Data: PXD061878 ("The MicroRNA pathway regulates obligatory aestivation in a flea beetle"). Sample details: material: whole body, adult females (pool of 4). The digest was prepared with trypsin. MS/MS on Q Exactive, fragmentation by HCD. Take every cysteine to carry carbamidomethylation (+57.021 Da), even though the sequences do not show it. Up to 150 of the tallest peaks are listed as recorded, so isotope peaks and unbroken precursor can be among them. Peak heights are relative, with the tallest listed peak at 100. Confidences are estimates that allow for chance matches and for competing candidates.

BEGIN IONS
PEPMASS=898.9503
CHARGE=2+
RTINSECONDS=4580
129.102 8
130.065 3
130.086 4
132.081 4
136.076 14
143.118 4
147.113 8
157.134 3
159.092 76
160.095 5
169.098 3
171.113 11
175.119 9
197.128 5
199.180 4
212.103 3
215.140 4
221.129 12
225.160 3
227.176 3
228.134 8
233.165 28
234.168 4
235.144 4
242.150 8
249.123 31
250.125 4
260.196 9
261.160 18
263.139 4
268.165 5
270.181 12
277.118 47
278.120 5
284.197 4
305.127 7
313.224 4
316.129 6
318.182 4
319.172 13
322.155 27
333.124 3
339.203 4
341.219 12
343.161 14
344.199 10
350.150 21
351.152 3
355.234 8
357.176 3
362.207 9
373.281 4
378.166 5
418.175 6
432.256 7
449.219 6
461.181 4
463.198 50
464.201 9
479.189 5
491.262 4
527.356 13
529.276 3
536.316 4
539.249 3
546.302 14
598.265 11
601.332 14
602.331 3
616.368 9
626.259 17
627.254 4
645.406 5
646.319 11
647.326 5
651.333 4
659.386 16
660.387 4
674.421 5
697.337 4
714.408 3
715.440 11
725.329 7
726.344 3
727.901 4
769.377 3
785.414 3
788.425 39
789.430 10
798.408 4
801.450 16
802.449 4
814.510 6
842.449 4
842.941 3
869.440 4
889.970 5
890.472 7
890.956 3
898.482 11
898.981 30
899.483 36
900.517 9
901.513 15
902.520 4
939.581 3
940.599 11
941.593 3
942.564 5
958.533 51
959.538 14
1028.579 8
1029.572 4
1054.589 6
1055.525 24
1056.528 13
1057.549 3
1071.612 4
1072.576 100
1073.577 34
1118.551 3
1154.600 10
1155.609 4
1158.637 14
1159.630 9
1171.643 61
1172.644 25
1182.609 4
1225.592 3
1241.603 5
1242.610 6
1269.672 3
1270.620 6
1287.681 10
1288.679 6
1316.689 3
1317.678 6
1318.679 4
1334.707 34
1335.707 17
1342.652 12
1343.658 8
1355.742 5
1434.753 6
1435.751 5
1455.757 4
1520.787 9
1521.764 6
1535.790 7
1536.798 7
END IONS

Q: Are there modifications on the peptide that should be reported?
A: No, none to report.

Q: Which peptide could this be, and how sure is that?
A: FEWYVNGIELNLGSR, near certain, 99%

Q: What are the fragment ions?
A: 175.119 = y1; 319.172 = y3; 432.256 = y4; 546.302 = y5; 659.386 = y6; 788.425 = y7; 901.513 = y8; 958.533 = y9; 1072.576 = y10; 1171.643 = y11; 1334.707 = y12; 1520.787 = y13; 277.118 = b2; 463.198 = b3; 626.259 = b4; 725.329 = b5; 529.276 = y5-NH3; 1316.689 = y12-H2O; 1317.678 = y12-NH3; 249.123 = a2; 598.265 = a4; 697.337 = a5; 143.118 = int GI-CO; 171.113 = int GI; 228.134 = int LN; 235.144 = int YV-CO; 263.139 = int YV; 316.129 = int EW; 322.155 = int WY-CO; 341.219 = int LNL; 350.150 = int WY; 357.176 = int ELN; 449.219 = int WYV; 461.181 = int EWY-H2O; 479.189 = int EWY; 136.076 = imm. Y; 159.092 = imm. W; 160.095 = imm. W iso1; 250.125 = a2 iso1; 278.120 = b2 iso1; 351.152 = int WY iso1; 464.201 = b3 iso1; 660.387 = y6 iso1; 789.430 = y7 iso1; 902.520 = y8 iso1; 959.538 = y9 iso1; 1073.577 = y10 iso1; 1172.644 = y11 iso1; 1318.679 = y12-NH3 iso1; 1335.707 = y12 iso1

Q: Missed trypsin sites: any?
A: Count: 0.

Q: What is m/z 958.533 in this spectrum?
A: m/z: 958.533 | Ion: y9 | Description: the last 9 residues (GIELNLGSR), charge 1+